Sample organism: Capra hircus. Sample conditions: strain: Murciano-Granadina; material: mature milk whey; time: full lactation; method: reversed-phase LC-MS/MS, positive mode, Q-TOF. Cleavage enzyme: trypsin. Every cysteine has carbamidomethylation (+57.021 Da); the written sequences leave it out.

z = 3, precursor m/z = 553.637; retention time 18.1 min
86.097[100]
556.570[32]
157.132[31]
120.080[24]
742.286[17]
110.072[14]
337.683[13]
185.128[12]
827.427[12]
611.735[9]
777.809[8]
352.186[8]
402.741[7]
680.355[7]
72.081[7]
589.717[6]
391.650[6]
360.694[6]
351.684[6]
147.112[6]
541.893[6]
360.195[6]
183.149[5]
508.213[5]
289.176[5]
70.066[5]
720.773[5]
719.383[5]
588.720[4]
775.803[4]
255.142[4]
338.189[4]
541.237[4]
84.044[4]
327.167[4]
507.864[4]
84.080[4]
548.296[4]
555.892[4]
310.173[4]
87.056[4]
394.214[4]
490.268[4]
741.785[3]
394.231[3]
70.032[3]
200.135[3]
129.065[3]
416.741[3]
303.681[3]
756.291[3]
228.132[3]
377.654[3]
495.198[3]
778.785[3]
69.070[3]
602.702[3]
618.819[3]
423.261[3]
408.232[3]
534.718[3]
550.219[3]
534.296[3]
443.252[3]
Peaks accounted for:
ion	m/z
y1	147.112
y2	310.173
y3	423.261
y5	680.355
y6	827.427
b6	719.383
b6 2+	360.195
b7 2+	416.741
b8 2+	490.268
b10 2+	618.819
y4-H2O	534.296
b6-NH3 2+	351.684
b7-NH3 2+	408.232
internal IN	228.132
Imm-P	70.066
Imm-E-H2O	84.044
Imm-K-NH3	84.080
Imm-L/I	86.097
Imm-N	87.056
Imm-H	110.072
Imm-F	120.080
Candidate: KHEPINIFQEIYK
Probability: 0.98
Modifications: none | Monoisotopic mass: 1657.8828 Da | Backbone bonds with an ion: 6 of 12 | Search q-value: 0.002 | Organism: Capra hircus | Precursor neutral mass: 1657.889 Da | Cleavage: one end was not made by the enzyme | Stretches of unproven order: K1-N6, Q9-E10